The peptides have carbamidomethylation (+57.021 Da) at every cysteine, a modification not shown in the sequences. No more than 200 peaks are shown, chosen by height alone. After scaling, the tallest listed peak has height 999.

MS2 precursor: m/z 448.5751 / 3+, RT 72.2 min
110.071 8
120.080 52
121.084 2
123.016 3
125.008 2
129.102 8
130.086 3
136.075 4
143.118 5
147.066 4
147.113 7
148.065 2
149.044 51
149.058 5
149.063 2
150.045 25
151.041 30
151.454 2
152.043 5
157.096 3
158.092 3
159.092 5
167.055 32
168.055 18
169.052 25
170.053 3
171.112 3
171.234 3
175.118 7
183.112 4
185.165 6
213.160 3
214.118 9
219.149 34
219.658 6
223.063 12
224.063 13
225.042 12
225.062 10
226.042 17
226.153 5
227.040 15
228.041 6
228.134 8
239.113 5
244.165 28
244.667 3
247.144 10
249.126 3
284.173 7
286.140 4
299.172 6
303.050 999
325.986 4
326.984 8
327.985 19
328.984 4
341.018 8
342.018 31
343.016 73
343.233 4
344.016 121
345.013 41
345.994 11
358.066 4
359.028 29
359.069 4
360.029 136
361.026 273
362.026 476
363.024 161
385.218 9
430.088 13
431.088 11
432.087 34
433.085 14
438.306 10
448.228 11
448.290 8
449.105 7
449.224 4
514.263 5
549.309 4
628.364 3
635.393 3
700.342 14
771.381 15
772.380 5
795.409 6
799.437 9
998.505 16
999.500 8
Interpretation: VFVGGLAWETHK (probable)
Chemical formula: C64H94N16O16
Error: +0.1 ppm
Explained intensity: 7%
Precursor neutral mass: 1342.703 Da
Stretches of unproven order: V1-F2, G4-L6
Fragment ions: 120.080 -> immonium F; 219.149 -> a2; 998.505 -> y9; 771.381 -> y6; 700.342 -> y5; 247.144 -> b2; 385.218 -> y3; 129.102 -> y1-H2O; 999.500 -> y9 M+1; 110.071 -> immonium H; 147.113 -> y1; 284.173 -> y2; 159.092 -> immonium W; 514.263 -> y4; 772.380 -> y6 M+1; 130.086 -> y1-NH3; 249.126 -> y4-NH3++; 121.084 -> immonium F M+1

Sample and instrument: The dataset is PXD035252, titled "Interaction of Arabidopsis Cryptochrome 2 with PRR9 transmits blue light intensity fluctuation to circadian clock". organism=Arabidopsis thaliana. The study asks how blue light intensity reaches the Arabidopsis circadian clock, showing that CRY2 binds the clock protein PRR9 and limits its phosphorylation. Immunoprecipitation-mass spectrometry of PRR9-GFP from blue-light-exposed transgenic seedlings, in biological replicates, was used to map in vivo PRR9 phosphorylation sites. Two-week-old PRR9:PRR9-GFP seedlings, 5 h blue light; GFP-Trap immunoprecipitation, on-bead trypsin digestion; 20 cm EASY-Spray C18 nanoLC, 75 min gradient; Orbitrap Fusion Lumos DDA with HCD; Proteome Discoverer 2.4 with phosphorylation as variable modification. Conditions of this sample: genotype: PRR9:PRR9-GFP transgenic; material: seedlings; treatment: blue light 40 µmol m-2 s-1; time: 5 h blue light from ZT0 (ZT5); medium: MS medium with 3% sucrose; extract: GFP-Trap immunoprecipitation of PRR9-GFP, on-bead trypsin digest. The digest was prepared with trypsin. The instrument in this experiment was Orbitrap Fusion Lumos; ions were fragmented by HCD.